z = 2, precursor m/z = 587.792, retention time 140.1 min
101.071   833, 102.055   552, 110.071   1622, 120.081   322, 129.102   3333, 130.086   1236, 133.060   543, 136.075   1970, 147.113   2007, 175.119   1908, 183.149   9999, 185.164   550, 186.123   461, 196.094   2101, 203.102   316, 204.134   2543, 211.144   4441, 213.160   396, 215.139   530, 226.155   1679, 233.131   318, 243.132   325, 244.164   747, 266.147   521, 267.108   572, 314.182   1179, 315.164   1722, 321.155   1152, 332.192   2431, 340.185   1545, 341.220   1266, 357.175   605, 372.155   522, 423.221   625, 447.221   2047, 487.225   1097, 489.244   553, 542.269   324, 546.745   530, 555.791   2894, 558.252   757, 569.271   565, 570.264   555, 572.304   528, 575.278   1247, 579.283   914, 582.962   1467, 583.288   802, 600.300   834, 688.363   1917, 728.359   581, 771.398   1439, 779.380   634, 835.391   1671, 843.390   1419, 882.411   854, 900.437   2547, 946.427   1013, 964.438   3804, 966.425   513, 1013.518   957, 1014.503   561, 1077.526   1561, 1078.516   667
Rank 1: PLEM(ox)LQDQGK
ID confidence: near certain
Molecular formula: C49H83N13O18S
Theoretical neutral mass: 1173.5700 Da
Explained intensity: 71%
Cleavages seen: 9 of 9
Protein match: Mixed lineage kinase domain-like protein (MLKL, Q8NB16)
Protein positions: 41-50
Protein's organism: Homo sapiens
Observed mass: 1173.569 Da
Explained peaks: 101.071 imm. Q, 102.055 imm. E, 129.102 y1-H2O, 130.086 y1-NH3, 147.113 y1, 183.149 a2, 186.123 y2-H2O, 204.134 y2, 211.144 b2, 215.139 internal LE-CO, 243.132 internal LE, 314.182 y3-H2O, 315.164 y3-NH3, 332.192 y3, 340.185 b3, 357.175 internal LQD, 423.221 b4-CH4SO, 447.221 y4, 487.225 b4, 555.791 parent-CH4SO^2+, 558.252 y5-NH3, 575.278 y5, 579.283 parent-NH3^2+, 600.300 b5, 688.363 y6, 728.359 b6, 771.398 y7-CH4SO, 835.391 y7, 843.390 b7, 900.437 y8-CH4SO, 946.427 y8-H2O, 964.438 y8, 1013.518 y9-CH4SO, 1077.526 y9

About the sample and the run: Species sampled: Homo sapiens. Kinases were enriched with multidrug inhibitor beads from human samples and analysed on a 2 m monolithic silica-C18 column to discover kinase peptides. The runs were used to build a reference spectral library for kinase detection by parallel reaction monitoring. The sample: extract: multidrug inhibitor bead kinase enrichment; method: 2 m monolithic silica-C18 column, Q Exactive. The digesting enzyme was trypsin. Dissociation method: HCD.